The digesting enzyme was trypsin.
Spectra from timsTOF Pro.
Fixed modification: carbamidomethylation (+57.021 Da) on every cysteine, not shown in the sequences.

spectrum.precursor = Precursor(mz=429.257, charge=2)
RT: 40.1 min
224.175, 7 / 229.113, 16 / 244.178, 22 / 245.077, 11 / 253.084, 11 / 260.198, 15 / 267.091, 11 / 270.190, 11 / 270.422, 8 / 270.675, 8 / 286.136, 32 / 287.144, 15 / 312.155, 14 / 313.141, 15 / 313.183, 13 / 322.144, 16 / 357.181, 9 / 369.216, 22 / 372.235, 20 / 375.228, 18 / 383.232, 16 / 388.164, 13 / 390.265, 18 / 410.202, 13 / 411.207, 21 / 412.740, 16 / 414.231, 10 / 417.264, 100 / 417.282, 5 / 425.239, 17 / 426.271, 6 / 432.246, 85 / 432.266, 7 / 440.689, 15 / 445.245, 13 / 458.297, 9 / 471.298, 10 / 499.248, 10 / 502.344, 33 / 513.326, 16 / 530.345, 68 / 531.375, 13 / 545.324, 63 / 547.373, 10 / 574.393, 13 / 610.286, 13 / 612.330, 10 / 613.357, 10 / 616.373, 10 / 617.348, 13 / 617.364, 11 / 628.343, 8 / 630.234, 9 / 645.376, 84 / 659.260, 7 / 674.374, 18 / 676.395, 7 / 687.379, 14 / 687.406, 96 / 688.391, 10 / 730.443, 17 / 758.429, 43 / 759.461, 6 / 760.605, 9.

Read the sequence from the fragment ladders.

The precursor has m/z 429.257 and charge 2+, which gives a neutral mass of 856.499 Da.

y ladder (C-terminus first), start = water + proton (19.018):
y2 260.198: +241.180 = possibly K + L/I (order not shown)
y3 375.228: +115.030 = D
y4 432.246: +57.018 = G
y5 545.324: +113.078 = L/I
y6 616.373: +71.049 = A
y7 687.406: +71.033 = A
y8 758.429: +71.023 = A
Remainder from the last y ion to MH+: 99.08 = V

The b-ion series, read from the N-terminus, with a start of 1.007 (one proton):
b? 313.183: +312.176 = an unassigned stretch
b? 426.271: +113.088 = L/I

Partial sequence: VAAALGD{241.180}. L = Leu or Ile.

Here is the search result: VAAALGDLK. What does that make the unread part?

241.180 Da is LK, whose residues add up to 241.179.
Whole peptide: calculated 856.502 Da, measured 856.499.

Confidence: firm
Fragment matches: {"260.198": "y2", "375.228": "y3", "432.246": "y4", "545.324": "y5", "616.373": "y6", "687.406": "y7", "758.429": "y8", "313.183": "b4", "426.271": "b5", "414.231": "y4-H2O"}